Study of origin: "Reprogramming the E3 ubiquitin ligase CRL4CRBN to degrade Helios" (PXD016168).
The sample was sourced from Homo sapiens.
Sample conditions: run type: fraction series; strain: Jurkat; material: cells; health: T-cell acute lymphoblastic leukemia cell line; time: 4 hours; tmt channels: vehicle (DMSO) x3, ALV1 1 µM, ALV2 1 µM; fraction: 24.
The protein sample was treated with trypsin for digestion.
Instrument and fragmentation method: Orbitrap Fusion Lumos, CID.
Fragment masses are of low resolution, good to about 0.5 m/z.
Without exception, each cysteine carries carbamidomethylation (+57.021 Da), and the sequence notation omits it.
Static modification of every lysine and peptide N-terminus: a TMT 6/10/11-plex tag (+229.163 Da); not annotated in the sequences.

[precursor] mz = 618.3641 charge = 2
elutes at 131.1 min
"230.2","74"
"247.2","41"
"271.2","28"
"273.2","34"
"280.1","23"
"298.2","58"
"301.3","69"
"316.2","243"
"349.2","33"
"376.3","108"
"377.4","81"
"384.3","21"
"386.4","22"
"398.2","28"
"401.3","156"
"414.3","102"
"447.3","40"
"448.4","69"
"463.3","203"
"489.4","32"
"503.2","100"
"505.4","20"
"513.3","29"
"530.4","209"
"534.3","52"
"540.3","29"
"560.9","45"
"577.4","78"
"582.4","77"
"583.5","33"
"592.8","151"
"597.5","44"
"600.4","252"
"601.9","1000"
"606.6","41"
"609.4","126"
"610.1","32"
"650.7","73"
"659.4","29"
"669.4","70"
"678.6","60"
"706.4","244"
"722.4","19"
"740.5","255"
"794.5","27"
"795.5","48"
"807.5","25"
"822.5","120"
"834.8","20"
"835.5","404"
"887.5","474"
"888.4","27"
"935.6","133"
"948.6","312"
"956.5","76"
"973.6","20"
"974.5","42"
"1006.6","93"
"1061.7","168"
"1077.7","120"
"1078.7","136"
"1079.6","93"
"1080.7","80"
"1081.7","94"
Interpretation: ALYEELLR
Match confidence: 99%
Alternative assignments: none in contention
Mods: only the fixed ones
Molecular formula: C54[13C]4H95N12[15N]O16
Theoretical neutral mass: 1234.7124 Da
Share of listed intensity explained: 33%
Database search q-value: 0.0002
Protein match: BEN domain-containing protein 5 (BEND5, Q7L4P6)
Protein positions: 181-188
Observed mass: 1234.714 Da
Residues the ladder does not order: none
Explained peaks:
- b5, 835.5
- b6, 948.6
- b4, 706.4
- y4, 530.4
- b7, 1061.7
- y3, 401.3
- y7, 935.6
- p-H2O 2+, 609.4
- y6, 822.5
- b2, 414.3
- b3, 577.4
- b1, 301.3
- a1, 273.2
- y5, 659.4
- y4-NH3, 513.3
- y2-NH3, 271.2
- a5, 807.5
- a2, 386.4
- y3-NH3, 384.3